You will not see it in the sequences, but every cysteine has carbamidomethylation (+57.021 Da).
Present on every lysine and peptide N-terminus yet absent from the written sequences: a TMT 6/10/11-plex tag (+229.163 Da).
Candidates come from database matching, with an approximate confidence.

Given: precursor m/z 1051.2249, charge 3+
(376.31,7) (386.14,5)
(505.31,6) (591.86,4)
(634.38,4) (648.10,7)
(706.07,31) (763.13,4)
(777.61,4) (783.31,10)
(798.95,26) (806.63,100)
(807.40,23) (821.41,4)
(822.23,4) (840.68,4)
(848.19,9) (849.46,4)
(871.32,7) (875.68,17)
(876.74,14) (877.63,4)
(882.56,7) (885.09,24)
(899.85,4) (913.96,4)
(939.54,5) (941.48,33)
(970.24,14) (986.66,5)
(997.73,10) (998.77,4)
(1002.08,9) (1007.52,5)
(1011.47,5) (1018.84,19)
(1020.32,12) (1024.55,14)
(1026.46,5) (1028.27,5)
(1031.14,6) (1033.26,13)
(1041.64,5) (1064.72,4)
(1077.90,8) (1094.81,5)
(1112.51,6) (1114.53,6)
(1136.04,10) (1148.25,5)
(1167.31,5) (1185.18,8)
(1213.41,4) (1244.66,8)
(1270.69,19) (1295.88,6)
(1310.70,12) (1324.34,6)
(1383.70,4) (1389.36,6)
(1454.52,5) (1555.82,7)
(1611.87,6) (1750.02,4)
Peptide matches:
#1 SSQPKPVIDADTALGTDDVYDEK (99%)
PTMs: only the fixed ones; Molecular formula: C129[13C]12H226N29[15N]3O48; Mass error: -0.4 ppm; Cleavages seen: 14 of 22; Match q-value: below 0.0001; Source protein: Potassium voltage-gated channel subfamily KQT member 5 (KCNQ5, Q9NR82); Location: 481-503; Precursor neutral mass: 3150.653 Da; Residues whose order the peaks leave open: S1-Q3, P4-K5, P6-I8, A10-D11, Y20-D21, E22-K23
Peaks accounted for:
m/z 505.31: y2
m/z 706.07: b9++
m/z 783.31: y4
m/z 798.95: b11++
m/z 840.68: b12-H2O++
m/z 849.46: b12++
m/z 882.56: y5
m/z 885.09: b13++
m/z 941.48: b14++
m/z 970.24: b15++
m/z 986.66: b5
m/z 997.73: y6
m/z 998.77: y6 isotope
m/z 1112.51: y7
m/z 1136.04: b18++
m/z 1185.18: b19++
m/z 1270.69: y9
m/z 1295.88: b8
m/z 1310.70: y20++
m/z 1324.34: b21++
m/z 1383.70: y10
m/z 1555.82: y12

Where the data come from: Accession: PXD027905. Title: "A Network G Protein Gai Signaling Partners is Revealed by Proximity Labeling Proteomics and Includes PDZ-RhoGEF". The analysed material came from Homo sapiens. Cleavage enzyme: trypsin. Fragmentation was carried out by CID, with Orbitrap Fusion as the instrument. Fragment masses are of low resolution, good to about 0.5 m/z.